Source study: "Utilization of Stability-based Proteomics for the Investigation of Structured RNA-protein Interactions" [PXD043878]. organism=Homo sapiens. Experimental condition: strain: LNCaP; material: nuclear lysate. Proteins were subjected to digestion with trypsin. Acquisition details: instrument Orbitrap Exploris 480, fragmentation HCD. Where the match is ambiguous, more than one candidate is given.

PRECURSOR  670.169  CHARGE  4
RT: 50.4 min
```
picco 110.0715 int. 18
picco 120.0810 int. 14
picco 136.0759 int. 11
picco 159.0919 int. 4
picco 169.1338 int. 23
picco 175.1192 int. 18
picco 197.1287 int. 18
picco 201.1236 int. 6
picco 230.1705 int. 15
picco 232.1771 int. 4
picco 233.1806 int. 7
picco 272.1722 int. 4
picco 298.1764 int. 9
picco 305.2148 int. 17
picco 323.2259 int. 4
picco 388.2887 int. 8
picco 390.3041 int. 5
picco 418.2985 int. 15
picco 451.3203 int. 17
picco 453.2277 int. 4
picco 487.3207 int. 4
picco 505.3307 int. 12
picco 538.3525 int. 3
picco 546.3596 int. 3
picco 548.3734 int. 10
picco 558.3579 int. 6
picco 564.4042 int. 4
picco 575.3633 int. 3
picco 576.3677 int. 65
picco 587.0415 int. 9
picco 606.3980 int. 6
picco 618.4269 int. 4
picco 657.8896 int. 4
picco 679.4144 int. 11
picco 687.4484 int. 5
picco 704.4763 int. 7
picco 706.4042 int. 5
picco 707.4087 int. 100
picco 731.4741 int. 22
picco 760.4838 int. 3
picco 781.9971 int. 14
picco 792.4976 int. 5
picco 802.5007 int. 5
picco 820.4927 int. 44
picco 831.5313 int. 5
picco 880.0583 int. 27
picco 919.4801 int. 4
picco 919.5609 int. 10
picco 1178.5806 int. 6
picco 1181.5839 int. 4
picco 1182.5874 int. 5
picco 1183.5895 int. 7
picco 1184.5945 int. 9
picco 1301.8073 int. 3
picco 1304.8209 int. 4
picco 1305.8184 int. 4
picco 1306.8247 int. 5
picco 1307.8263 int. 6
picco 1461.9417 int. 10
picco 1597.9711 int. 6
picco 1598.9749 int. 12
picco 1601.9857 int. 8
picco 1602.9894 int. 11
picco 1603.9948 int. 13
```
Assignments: 175.1192 (y(1)+), 704.4763 (y(3)+), 618.4269 (y(5)++), 1461.9417 (y(7)+), 731.4741 (y(7)++), 781.9971 (y(8)++), 831.5313 (y(9)++), 880.0583 (y(10)++), 587.0415 (y(10)+++), 418.2985 (b(1)+), 505.3307 (b(2)+), 576.3677 (b(3)+), 707.4087 (b(4)+), 820.4927 (b(5)+), 919.5609 (b(6)+), 687.4484 (y(3)-NH3+), 487.3207 (b(2)-H2O+), 558.3579 (b(3)-H2O+), 390.3041 (a(1)+), 548.3734 (a(3)+), 679.4144 (a(4)+), 792.4976 (a(5)+), 169.1338 (internal VP-CO), 197.1287 (internal VP), 201.1236 (internal VT), 298.1764 (internal PVT), 305.2148 (intact tag)
Leading candidate: [TMTpro]-LSAMLVPVTPEVK[TMTpro]PK[TMTpro]R (99%)
PTMs: a TMTpro tag on the N-terminus, a TMTpro tag on K13 and a TMTpro tag on K15
Elemental formula: C104[13C]21H216N24[15N]6O30S
Monoisotopic mass: 2676.6546 Da
Share of listed intensity explained: 65%
Backbone bonds with an ion: 12 of 15
Protein's organism: Homo sapiens
Neutral mass: 2676.647 Da